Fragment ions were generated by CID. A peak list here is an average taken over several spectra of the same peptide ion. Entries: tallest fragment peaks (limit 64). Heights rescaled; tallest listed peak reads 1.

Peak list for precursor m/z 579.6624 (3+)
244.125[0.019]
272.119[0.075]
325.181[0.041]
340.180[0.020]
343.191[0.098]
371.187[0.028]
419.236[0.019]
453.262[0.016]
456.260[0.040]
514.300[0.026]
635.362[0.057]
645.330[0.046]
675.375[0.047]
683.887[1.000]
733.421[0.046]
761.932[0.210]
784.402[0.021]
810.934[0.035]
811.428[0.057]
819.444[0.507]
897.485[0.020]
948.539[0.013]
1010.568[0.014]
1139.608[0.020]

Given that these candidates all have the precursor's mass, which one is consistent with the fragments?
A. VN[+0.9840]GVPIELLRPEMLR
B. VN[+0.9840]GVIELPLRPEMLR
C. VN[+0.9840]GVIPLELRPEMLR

Candidate A.

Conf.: 99%
Ion assignments: 683.887 y11^2+, 819.444 y14^2+, 761.932 y13^2+, 343.191 a4, 272.119 b3, 811.428 y14-17^2+ isotope, 635.362 y10^2+, 675.375 y11-17^2+, 733.421 y12^2+, 645.330 y5, 810.934 y14-17^2+, 371.187 b4, 514.300 y8^2+, 784.402 y6-17, 340.180 internal PIE, 897.485 y7-17, 1139.608 y9-17, 244.125 a3, 419.236 y3, 453.262 internal PIEL, 1010.568 y8-17